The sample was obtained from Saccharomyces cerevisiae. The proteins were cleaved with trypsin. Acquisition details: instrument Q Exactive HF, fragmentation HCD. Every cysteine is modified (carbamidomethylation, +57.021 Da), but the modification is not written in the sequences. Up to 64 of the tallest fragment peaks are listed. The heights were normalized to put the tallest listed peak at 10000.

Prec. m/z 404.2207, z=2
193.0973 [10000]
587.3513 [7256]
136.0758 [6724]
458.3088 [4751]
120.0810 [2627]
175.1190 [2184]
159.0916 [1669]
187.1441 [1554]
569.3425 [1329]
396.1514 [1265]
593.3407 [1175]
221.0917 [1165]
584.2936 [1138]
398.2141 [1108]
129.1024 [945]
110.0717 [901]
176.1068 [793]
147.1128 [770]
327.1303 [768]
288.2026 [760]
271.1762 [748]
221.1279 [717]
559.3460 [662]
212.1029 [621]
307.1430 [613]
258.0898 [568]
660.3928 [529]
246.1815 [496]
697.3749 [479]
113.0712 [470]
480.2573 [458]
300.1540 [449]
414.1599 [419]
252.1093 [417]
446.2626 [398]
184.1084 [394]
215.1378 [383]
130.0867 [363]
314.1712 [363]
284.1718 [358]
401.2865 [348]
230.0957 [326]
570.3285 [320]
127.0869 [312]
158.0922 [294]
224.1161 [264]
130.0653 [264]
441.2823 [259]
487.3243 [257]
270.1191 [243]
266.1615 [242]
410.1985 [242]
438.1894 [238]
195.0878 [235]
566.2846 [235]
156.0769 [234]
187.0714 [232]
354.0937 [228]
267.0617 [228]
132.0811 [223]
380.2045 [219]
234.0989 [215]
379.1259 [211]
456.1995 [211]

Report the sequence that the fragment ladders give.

The precursor appears at m/z 404.2207 with charge 2+; its neutral mass is 806.427 Da.

y series, read from the C-terminus, beginning at water plus a proton (19.018):
y1 175.1190: +156.1012 = R
y2 288.2026: +113.0836 = L/I
y3 401.2865: +113.0839 = L/I
y4 458.3088: +57.0223 = G
y5 587.3513: +129.0425 = E
What remains between the final y ion and the whole peptide (MH+)? 220.08 = a gap consistent with G + Y

Partial sequence: {220.08}EGLLR. L stands for leucine or isoleucine, which have the same mass.

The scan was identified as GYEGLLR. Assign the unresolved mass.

220.08: GY, 220.085 by calculation
The whole peptide comes to 806.429 Da, against 806.427 measured.

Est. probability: 99%
Marked peaks: 175.12: y1 | 288.20: y2 | 401.29: y3 | 458.31: y4 | 587.35: y5 | 221.09: b2 | 158.09: y1-NH3 | 271.18: y2-NH3 | 441.28: y4-NH3 | 569.34: y5-H2O | 570.33: y5-NH3 | 193.10: a2 | 187.07: int(EG) | 300.15: int(EGL) | 136.08: imm. Y